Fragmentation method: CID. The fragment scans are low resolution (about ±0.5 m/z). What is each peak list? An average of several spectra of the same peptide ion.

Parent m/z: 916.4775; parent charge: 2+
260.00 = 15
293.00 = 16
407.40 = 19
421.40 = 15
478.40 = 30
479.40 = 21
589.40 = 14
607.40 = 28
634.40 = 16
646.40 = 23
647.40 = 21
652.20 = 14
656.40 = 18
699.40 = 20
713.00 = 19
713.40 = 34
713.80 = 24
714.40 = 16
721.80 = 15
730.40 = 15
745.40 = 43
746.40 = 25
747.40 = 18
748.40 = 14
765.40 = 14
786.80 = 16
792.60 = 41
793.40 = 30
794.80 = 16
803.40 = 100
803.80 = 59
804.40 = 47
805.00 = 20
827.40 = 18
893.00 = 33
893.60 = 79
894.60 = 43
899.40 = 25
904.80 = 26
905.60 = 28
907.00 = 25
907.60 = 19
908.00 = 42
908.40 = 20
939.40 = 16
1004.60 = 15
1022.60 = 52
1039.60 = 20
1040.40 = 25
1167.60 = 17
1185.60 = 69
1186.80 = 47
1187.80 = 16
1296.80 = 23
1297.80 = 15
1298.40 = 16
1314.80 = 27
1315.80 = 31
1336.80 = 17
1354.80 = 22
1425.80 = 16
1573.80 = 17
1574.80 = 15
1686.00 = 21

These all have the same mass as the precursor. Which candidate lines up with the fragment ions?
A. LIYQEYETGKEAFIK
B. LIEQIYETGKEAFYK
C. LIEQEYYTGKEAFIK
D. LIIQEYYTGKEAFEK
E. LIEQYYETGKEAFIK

Candidate A.

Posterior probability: 0.99
Annotated peaks: 407.40 [y3], 478.40 [y4], 589.40 [y5-H2O], 607.40 [y5], 713.40 [b12++], 792.60 [y7], 803.40 [y13++], 893.60 [y8], 894.60 [y8 13C], 907.60 [precursor-H2O++], 939.40 [b7], 1004.60 [y9-H2O], 1022.60 [y9], 1040.40 [b8], 1167.60 [y10-H2O], 1185.60 [y10], 1296.80 [y11-H2O], 1297.80 [y11-H2O 13C], 1314.80 [y11], 1336.80 [b11-H2O], 1354.80 [b11], 1425.80 [b12], 1686.00 [b14]